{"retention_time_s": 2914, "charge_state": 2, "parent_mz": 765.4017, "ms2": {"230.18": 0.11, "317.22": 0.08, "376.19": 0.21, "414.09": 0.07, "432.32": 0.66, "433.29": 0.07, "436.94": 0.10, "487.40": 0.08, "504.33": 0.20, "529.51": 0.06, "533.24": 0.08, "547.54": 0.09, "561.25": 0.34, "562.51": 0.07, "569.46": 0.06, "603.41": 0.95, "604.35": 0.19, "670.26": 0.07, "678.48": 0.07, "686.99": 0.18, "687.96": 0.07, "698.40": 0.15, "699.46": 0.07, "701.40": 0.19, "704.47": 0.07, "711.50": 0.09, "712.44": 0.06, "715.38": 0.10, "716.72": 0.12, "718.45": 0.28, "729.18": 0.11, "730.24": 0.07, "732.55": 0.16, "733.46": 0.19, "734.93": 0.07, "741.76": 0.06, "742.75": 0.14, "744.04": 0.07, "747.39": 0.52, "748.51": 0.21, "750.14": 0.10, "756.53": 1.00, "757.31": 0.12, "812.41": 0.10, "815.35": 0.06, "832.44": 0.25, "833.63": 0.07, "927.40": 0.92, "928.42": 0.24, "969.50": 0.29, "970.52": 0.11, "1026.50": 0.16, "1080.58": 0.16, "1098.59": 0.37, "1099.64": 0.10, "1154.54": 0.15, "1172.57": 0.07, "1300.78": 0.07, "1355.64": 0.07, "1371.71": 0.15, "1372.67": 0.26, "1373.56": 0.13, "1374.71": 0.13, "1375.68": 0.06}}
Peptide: [TMT6plex]-SDEHNDVQK[TMT6plex] - very high, 99%
Mods: a TMT 6/10/11-plex tag on the N-terminus and a TMT 6/10/11-plex tag on K9; Molecular formula: C58[13C]8H106N16[15N]2O23; Intensity explained: 65%; Bond coverage: 8 of 8; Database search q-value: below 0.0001; Precursor neutral mass: 1528.789 Da
Ion assignments: 317.22 (b1), 376.19 (y1), 414.09 (b2-H2O), 432.32 (b2), 433.29 (b2 13C), 487.40 (y2-NH3), 504.33 (y2), 533.24 (a3), 561.25 (b3), 603.41 (y3), 604.35 (y3 13C), 670.26 (a4), 698.40 (b4), 699.46 (b4 13C), 701.40 (y4-NH3), 718.45 (y4), 756.53 (prec-H2O++), 812.41 (b5), 832.44 (y5), 833.63 (y5 13C), 927.40 (b6), 928.42 (b6 13C), 969.50 (y6), 970.52 (y6 13C), 1026.50 (b7), 1080.58 (y7-H2O), 1098.59 (y7), 1099.64 (y7 13C), 1154.54 (b8)

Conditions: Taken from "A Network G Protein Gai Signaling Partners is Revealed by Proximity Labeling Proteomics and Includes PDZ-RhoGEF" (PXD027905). Sampled organism(s): Homo sapiens. The protease here was trypsin. The spectra come from Orbitrap Fusion, and fragmentation was by CID. Fragment masses are of low resolution, good to about 0.5 m/z.